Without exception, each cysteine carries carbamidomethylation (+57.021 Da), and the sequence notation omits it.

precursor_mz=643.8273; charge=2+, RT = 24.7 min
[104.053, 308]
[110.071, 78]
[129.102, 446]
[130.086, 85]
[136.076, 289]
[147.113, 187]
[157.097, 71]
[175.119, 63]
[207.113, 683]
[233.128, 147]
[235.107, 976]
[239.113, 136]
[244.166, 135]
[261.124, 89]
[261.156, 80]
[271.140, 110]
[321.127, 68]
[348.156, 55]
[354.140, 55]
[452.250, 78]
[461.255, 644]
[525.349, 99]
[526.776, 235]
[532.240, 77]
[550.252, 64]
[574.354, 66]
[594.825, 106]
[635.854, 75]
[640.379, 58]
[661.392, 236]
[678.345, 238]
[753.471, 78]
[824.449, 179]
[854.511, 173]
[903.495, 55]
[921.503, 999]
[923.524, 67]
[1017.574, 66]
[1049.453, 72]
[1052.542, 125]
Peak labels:
m/z 104.053: immonium M
m/z 129.102: y1-H2O
m/z 130.086: y1-NH3
m/z 136.076: immonium Y
m/z 147.113: y1
m/z 207.113: a2
m/z 233.128: int PY-CO
m/z 235.107: b2
m/z 244.166: y2
m/z 261.124: int PY
m/z 348.156: int PYS
m/z 452.250: y8-H2O++
m/z 461.255: y8++
m/z 526.776: y9++
m/z 550.252: int PYSTT
m/z 574.354: y5
m/z 661.392: y6
m/z 678.345: int PYSTTK
m/z 824.449: y7
m/z 903.495: y8-H2O
m/z 921.503: y8
m/z 1052.542: y9
ID: AYMPYSTTKPK
Confidence in the match: 99%
Modified residues: none
Monoisotopic mass: 1285.6377 Da
Intensity explained: 80%
Protein: NADH dehydrogenase [ubiquinone] 1 alpha subcomplex subunit 12 (100116389, A0A7M6UM67)
Protein positions: 121-131
Protein's organism: Nasonia vitripennis
Measured neutral mass: 1285.640 Da
Residues the ladder does not order: A1-Y2, T7-K9

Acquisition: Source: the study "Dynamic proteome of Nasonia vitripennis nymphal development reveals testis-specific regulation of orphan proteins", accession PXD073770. The sample is from Nasonia vitripennis. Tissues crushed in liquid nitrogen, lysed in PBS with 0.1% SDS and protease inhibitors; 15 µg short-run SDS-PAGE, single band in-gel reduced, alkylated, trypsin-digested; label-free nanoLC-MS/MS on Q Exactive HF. The peptides come from proteins digested with trypsin. Mass spectrometer used: Q Exactive HF.